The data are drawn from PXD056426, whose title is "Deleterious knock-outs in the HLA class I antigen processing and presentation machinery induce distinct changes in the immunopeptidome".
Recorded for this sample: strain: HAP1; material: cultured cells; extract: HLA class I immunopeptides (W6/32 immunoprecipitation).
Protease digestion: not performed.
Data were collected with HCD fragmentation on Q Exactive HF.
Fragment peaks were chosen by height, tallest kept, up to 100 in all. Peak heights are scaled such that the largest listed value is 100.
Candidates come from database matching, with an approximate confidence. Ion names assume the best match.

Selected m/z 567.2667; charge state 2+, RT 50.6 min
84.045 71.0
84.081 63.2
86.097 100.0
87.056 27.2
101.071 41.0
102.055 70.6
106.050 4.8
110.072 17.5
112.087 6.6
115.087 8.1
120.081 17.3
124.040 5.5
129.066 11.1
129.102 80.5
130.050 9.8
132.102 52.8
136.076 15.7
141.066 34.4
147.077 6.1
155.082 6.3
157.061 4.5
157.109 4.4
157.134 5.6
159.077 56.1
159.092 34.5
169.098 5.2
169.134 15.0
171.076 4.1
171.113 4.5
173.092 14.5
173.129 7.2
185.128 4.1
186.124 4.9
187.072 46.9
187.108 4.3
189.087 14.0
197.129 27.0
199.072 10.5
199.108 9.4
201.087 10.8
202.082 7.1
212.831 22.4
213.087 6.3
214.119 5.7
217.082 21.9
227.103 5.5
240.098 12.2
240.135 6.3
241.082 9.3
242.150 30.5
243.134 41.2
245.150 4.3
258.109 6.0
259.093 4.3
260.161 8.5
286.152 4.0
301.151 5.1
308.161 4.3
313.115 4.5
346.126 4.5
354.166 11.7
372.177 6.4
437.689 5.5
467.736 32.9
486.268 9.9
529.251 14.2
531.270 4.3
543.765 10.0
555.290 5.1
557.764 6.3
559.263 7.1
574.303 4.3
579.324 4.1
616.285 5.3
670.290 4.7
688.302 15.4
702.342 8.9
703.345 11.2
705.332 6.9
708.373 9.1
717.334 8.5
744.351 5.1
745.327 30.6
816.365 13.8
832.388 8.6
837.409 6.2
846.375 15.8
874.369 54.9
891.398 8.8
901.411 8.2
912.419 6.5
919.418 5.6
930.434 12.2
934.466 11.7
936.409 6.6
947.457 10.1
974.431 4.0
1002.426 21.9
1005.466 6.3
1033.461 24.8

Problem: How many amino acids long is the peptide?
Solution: 9 residues in total.

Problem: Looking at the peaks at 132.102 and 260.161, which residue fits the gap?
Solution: The residue matching the gap of 128.059 is glutamine (Q), residue mass 128.059.

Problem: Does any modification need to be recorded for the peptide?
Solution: No, none.

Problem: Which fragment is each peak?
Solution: 132.102 [y1 +L], 260.161 [y2 +Q], 947.457 [y7], 187.072 [b2 +GE], 529.251 [b4 +WR], 616.285 [b5 +S], 745.327 [b6 +E], 874.369 [b7 +E], 437.689 [b7 2+], 1002.426 [b8 +Q], 242.150 [y2-H2O], 243.134 [y2-NH3], 372.177 [y3-NH3], 744.351 [y6-NH3], 930.434 [y7-NH3], 159.077 [a2], 717.334 [a6], 846.375 [a7], 974.431 [a8], 346.126 [int(SEE)], 559.263 [int(EWRS)], 84.045 [imm E-H2O], 86.097 [imm L/I], 101.071 [imm Q], 102.055 [imm E], 112.087 [imm R-NH3], 159.092 [imm W]

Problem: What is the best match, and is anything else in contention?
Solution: {"GEWRSEEQL": "confident"}